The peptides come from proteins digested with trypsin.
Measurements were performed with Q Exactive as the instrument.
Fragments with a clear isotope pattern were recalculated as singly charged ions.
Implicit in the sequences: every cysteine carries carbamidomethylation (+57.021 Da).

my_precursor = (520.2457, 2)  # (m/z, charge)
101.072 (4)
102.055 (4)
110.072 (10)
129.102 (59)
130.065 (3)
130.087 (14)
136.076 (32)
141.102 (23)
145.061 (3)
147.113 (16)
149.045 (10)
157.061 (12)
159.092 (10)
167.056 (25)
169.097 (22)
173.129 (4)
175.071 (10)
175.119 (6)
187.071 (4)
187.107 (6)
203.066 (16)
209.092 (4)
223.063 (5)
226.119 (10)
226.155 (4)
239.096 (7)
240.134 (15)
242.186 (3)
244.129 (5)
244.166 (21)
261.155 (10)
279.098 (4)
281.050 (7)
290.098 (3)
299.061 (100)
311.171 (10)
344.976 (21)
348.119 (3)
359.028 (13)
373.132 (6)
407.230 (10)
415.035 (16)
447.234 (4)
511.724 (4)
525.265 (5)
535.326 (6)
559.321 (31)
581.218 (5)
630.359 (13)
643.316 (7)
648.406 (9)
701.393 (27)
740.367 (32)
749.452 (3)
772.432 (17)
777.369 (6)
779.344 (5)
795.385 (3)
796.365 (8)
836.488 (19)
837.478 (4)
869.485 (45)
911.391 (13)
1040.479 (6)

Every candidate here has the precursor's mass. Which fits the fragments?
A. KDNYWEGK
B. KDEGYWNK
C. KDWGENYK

B, i.e. KDEGYWNK.

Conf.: confident, 99%
Peak labels: Imm-E = 102.055 | y1-H2O = 129.102 | y1-NH3 = 130.087 | Imm-Y = 136.076 | y1 = 147.113 | Imm-W = 159.092 | b2-H2O = 226.119 | b2 = 244.129 | y2 = 261.155 | y3 = 447.234 | parent-NH3 2+ = 511.724 | b6 = 779.344 | y6 = 796.365 | y7 = 911.391